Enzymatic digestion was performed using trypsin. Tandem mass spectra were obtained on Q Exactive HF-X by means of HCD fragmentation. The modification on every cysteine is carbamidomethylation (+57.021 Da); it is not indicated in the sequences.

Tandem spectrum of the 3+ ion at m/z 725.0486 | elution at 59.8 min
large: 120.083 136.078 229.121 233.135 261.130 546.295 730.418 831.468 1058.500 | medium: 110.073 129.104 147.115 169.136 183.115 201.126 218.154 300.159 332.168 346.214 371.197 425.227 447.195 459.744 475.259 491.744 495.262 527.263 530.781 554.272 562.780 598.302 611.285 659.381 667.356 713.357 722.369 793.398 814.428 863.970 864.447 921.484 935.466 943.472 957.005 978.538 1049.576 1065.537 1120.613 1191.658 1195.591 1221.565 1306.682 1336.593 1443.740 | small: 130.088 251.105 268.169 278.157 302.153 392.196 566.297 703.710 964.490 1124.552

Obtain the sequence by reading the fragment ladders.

For precursor m/z 725.0486 and charge 3+: neutral mass 2172.124 Da.

y series | from C-terminus | start H2O + H+ (19.018):
y1 147.115: +128.097 = K
y2 218.154: +71.039 = A
y3 346.214: +128.060 = Q
y4 475.259: +129.045 = E
y5 546.295: +71.036 = A
y6 659.381: +113.086 = L/I
y7 730.418: +71.037 = A
y8 831.468: +101.050 = T
y9 978.538: +147.070 = F
y10 1049.576: +71.038 = A
y11 1120.613: +71.037 = A
y12 1191.658: +71.045 = A
y13 1306.682: +115.024 = D
y14 1443.740: +137.058 = H
Spacing between the final y ion and MH+: 729.39 = residues left unassigned

b ladder from the N-terminus, baseline proton = 1.007:
b2 261.130: +260.123 = maybe L/I + M(+15.99), or P + Y; order not shown
b3 332.168: +71.038 = A
b4 447.195: +115.027 = D
b? 1124.552: +677.357 = residues left unassigned
b? 1195.591: +71.039 = A

Joining the ladders at b 447.195 and y 1443.740: 283.20 = residues left unassigned

These singly charged ions give only part of the sequence: <260.123>AD<283.20>HDAAAFTALAEQAK. Leu and Ile weigh the same, so both are written L.

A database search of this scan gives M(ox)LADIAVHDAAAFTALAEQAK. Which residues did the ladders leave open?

260.123: M(ox)L, 260.119 by calculation
283.20: IAV, 283.190 by calculation
Calculated mass 2172.089 Da; observed 2172.124 Da.

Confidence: high, 99%
Interpreted peaks: 233.135 is a2, 261.130 is b2, 120.083 is imm(F), 229.121 is int. DI, 730.418 is y7, 831.468 is y8, 546.295 is y5, 957.005 is y19^2+, 659.381 is y6, 722.369 is y14^2+, 814.428 is b16^2+, 978.538 is y9, 332.168 is b3, 201.126 is y2-17, 562.780 is b11^2+, 1049.576 is y10, 475.259 is y4, 527.263 is b10^2+, 147.115 is y1, 1306.682 is y13, 110.073 is imm(H), 1195.591 is b12, 1120.613 is y11, 425.227 is b8-18^2+, 1191.658 is y12, 921.484 is y18^2+, 447.195 is b4, 598.302 is b12^2+, 346.214 is y3, 863.970 is y17^2+, 300.159 is int. LAD, 1443.740 is y14, 713.357 is b14-18^2+, 491.744 is b9^2+, 218.154 is y2, 129.104 is y1-18, 371.197 is int. ADIA, 268.169 is b3-64, 1124.552 is b11, 703.710 is precursor-64^3+, 130.088 is y1-17